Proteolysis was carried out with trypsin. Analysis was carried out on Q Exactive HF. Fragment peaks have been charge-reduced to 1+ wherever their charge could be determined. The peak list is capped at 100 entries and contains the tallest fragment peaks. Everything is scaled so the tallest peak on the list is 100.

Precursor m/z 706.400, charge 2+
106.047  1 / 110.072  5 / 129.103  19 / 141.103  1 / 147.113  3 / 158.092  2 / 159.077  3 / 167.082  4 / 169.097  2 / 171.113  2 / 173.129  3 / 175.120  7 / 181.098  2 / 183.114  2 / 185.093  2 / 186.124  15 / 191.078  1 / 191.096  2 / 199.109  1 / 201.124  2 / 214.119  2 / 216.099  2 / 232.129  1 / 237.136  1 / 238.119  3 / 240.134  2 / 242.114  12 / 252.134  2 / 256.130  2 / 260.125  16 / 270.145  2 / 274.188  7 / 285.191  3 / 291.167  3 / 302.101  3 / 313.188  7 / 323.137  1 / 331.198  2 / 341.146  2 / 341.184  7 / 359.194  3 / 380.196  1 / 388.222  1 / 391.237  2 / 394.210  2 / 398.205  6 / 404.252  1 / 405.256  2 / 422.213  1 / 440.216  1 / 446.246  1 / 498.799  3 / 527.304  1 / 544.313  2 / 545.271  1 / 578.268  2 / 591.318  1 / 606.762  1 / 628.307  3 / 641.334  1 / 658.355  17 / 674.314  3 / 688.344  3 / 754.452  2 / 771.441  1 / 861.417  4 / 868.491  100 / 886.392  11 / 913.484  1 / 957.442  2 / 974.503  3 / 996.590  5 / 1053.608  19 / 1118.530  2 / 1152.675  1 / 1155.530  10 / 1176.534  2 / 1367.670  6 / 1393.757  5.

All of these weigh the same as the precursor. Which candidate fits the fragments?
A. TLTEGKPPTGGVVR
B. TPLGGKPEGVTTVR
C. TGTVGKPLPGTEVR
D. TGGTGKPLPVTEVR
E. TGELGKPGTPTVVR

Choice C, TGTVGKPLPGTEVR. The b and y ions that match come to 2 for A, 3 for B, 15 for C, 4 for D and 3 for E.

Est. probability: 99%
Annotation: 175.12 = y1; 274.19 = y2; 658.36 = y6; 771.44 = y7; 868.49 = y8; 996.59 = y9; 498.80 = y9 2+; 1053.61 = y10; 527.30 = y10 2+; 1152.68 = y11; 159.08 = b2; 260.13 = b3; 359.19 = b4; 544.31 = b6; 754.45 = b8; 158.09 = y1-NH3; 641.33 = y6-NH3; 242.11 = b3-H2O; 341.18 = b4-H2O; 398.21 = b5-H2O; 446.25 = b10-NH3 2+; 232.13 = a3; 331.20 = a4; 173.13 = internal TV-CO; 183.11 = internal TV-H2O; 186.12 = internal GK; 201.12 = internal TV; 238.12 = internal PGT-H2O; 256.13 = internal PGT; 285.19 = internal VGK